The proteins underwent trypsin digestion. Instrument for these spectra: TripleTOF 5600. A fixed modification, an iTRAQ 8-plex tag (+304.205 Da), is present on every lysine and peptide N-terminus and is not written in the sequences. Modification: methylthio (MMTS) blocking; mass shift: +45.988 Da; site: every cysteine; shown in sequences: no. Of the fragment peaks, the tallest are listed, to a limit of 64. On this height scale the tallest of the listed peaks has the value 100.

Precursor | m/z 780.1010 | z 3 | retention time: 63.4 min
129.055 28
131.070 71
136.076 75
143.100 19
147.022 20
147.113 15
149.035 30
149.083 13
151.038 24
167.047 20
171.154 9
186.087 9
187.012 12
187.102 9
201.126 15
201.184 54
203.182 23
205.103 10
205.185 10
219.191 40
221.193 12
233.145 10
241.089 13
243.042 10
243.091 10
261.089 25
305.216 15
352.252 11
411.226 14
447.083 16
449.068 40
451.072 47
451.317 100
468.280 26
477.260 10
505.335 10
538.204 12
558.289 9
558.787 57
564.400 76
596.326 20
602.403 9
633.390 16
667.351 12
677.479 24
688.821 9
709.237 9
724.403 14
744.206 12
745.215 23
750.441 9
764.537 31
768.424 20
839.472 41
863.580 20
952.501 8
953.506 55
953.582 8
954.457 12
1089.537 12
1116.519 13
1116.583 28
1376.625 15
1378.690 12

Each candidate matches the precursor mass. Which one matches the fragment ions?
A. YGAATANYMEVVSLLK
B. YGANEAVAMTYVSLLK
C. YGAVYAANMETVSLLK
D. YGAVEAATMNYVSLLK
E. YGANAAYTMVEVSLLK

A fits best. b and y ions matched: 11 for A, 7 for B, 6 for C, 6 for D and 7 for E.

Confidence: confident
Identified fragments: 451.317 (y1), 564.400 (y2), 677.479 (y3), 863.580 (y5), 468.280 (b1), 596.326 (b3), 768.424 (b5), 839.472 (b6), 953.506 (b7), 1116.583 (b8), 1376.625 (b10), 136.076 (imm Y)